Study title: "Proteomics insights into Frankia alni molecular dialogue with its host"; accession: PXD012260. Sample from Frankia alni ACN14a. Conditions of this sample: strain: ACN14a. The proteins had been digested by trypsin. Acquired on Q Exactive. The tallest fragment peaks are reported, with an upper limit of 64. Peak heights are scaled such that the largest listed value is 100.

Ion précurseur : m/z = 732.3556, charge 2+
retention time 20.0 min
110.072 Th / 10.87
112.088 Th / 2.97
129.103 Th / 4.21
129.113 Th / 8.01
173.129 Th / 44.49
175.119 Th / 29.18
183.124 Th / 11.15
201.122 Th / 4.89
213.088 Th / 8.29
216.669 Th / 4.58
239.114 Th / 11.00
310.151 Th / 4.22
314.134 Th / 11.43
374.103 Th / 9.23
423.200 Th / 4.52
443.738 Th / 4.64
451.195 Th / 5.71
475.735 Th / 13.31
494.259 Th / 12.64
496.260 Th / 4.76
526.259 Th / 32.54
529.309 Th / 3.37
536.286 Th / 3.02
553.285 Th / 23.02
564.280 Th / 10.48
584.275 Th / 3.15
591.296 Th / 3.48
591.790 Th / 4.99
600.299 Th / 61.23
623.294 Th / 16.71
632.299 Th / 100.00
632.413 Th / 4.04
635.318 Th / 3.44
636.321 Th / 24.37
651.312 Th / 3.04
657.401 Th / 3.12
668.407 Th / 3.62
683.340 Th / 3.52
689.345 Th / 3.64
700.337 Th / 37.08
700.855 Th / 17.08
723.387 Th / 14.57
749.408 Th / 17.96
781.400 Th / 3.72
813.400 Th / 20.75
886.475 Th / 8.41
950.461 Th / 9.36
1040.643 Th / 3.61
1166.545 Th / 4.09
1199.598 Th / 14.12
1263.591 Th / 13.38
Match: SLPDTHLM[Oxidation]GPSHR
Chance of being right: 99%
Modified residues: oxidation on M8
Elemental formula: C61H98N20O20S
Theoretical neutral mass: 1462.6987 Da
Share of listed intensity explained: 76%
Cleavages seen: 8 of 12
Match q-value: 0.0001
Protein's organism: Frankia alni
Fragment annotation: 175.119 (y1 +R), 496.260 (y4 +PSH), 553.285 (y5 +G), 813.400 (y7 +LM[Oxidation]), 950.461 (y8 +H), 475.735 (y8++), 526.259 (y9++ +T), 1166.545 (y10 +D), 1263.591 (y11 +P), 632.299 (y11++), 201.122 (b2 +SL), 651.312 (b6), 636.321 (y6-CH4SO), 749.408 (y7-CH4SO), 443.738 (y8-CH4SO++), 494.259 (y9-CH4SO++), 1199.598 (y11-CH4SO), 600.299 (y11-CH4SO++), 623.294 (y11-H2O++), 173.129 (a2), 213.088 (internal PD), 239.114 (internal TH), 314.134 (internal PDT), 451.195 (internal PDTH), 564.280 (internal PDTHL), 110.072 (immonium H), 112.088 (immonium R-NH3), 129.113 (immonium R)